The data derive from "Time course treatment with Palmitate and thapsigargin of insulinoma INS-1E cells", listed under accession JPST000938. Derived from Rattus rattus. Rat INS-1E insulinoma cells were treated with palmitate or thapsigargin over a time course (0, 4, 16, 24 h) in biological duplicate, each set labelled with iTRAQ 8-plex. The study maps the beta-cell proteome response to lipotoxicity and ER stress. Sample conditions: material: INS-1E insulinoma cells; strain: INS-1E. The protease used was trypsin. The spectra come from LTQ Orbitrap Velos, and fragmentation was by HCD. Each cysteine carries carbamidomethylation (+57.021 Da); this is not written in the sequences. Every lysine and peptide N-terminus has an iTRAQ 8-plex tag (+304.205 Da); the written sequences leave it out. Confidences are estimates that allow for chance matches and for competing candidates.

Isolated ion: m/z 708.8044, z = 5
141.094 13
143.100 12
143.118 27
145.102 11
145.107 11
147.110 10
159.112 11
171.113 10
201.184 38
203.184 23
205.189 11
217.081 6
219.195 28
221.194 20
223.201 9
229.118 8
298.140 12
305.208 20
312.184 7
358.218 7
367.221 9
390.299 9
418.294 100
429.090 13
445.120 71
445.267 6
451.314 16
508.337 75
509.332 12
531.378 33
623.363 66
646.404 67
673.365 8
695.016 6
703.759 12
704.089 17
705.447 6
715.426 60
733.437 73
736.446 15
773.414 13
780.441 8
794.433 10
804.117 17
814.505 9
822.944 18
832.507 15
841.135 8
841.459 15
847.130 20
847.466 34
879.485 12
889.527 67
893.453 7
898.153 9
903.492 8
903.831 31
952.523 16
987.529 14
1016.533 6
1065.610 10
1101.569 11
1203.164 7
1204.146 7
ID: ILDSVGIEADDERLNKVISELNGK
Posterior probability: 0.90
Alternative assignments: nothing close
Mods: only the fixed ones | Molecular formula: C133[13C]21H263N40[15N]3O50 | Calculated mass: 3538.9975 Da | Matched intensity: 45% | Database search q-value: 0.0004 | Neutral mass: 3538.986 Da | Order taken from the database: I7-N22
Assigned peaks: b1 (418.294), y2 (508.337), b4 (733.437), b3 (646.404), b6 (889.527), b4-H2O (715.426), b2 (531.378), int(GI-CO) (143.118), tag ion (305.208), y1 (451.314), b5 (832.507), y2 isotope (509.332), int(GI) (171.113), a1 (390.299), int(LD) (229.118), int(SE) (217.081), a4 (705.447)